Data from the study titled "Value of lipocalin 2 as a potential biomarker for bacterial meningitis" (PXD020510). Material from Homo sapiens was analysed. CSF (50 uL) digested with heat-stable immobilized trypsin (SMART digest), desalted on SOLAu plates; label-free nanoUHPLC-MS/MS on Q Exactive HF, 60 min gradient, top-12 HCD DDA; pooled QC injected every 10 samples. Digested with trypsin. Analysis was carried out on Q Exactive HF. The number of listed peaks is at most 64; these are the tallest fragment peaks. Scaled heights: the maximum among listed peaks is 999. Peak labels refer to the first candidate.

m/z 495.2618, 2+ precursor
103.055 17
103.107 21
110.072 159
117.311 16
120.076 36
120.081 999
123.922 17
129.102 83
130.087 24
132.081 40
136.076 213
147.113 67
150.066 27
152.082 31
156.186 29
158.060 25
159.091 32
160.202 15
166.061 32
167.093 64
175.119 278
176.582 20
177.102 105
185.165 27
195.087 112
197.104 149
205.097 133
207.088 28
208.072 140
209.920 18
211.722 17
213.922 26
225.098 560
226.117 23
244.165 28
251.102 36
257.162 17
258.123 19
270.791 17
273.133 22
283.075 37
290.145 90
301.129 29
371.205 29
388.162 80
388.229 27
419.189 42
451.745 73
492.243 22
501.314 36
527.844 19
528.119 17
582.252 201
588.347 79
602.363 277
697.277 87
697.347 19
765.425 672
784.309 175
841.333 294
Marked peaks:
ion	m/z
y1 +R	175.12
y3 +NV	388.23
y4 +L	501.31
y5 +T	602.36
y6 +Y	765.43
y7^2+ +H	451.75
b2 +SH	225.10
b3 +Y	388.16
y2-NH3	257.16
y3-NH3	371.21
b2-H2O	207.09
a2	197.10
internal-HY-CO	273.13
internal-HY	301.13
internal-YTLN	492.24
imm(H)	110.07
imm(Y)	136.08
Possible sequences:
  SHYTLNVR (0.99)
Formula: C43H68N14O13; Calculated mass: 988.5090 Da; Error: +0.0 ppm; Share of listed intensity explained: 44%; Bonds covered: 6 of 7; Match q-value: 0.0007; From protein: Neuronal cell adhesion molecule (NRCAM, Q92823); Position in protein: 922-929; Species: Homo sapiens; Measured neutral mass: 988.509 Da; Termini: one end was not made by the enzyme; Order taken from the database: N6-V7